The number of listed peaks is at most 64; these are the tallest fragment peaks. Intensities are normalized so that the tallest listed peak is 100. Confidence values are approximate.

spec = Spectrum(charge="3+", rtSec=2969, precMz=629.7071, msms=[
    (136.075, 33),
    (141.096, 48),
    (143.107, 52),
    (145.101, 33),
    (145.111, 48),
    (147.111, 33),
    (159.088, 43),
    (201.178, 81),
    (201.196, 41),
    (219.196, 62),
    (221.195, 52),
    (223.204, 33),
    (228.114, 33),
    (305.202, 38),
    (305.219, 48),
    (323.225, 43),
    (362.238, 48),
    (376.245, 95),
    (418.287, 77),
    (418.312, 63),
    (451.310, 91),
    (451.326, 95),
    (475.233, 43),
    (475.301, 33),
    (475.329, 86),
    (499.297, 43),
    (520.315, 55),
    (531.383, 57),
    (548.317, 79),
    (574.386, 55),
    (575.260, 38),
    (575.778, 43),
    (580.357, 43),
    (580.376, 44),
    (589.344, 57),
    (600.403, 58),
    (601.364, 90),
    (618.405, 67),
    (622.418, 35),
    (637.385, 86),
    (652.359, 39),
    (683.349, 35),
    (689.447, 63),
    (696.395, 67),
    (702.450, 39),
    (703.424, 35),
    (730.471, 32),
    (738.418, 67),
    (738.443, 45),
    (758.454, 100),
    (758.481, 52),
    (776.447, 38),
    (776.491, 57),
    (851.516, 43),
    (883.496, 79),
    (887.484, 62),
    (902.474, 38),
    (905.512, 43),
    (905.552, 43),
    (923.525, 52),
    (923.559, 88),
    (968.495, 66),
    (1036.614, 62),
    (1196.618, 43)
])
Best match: (+304.21)-LLSASFLLTGEK(+304.21) (confidence 90%)
Modified residues: an iTRAQ 8-plex tag on the N-terminus and an iTRAQ 8-plex tag on K12
Calculated monoisotopic mass: 1886.1338 Da
Matched intensity: 23%
Backbone bonds with an ion: 10 of 11
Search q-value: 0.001
Protein's organism: Felis catus
Observed mass: 1886.099 Da
Order taken from the database: L1-L2
Matched peaks:
mz,ion
451.326,y_1 +K(+304.21)
580.357,y_2 +E
637.385,y_3 +G
738.418,y_4 +T
851.516,y_5 +L
531.383,b_2 +(+304.21)-LL
618.405,b_3 +S
689.447,b_4 +A
776.491,b_5 +S
923.559,b_6 +F
600.403,b_3-H2O
758.481,b_5-H2O
905.552,b_6-H2O

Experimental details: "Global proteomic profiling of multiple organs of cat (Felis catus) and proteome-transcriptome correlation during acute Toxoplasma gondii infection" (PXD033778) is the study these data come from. The sample is from Felis catus. Recorded for this sample: time: 7 days post-infection. Protein cleavage by trypsin. Recorded on TripleTOF 5600.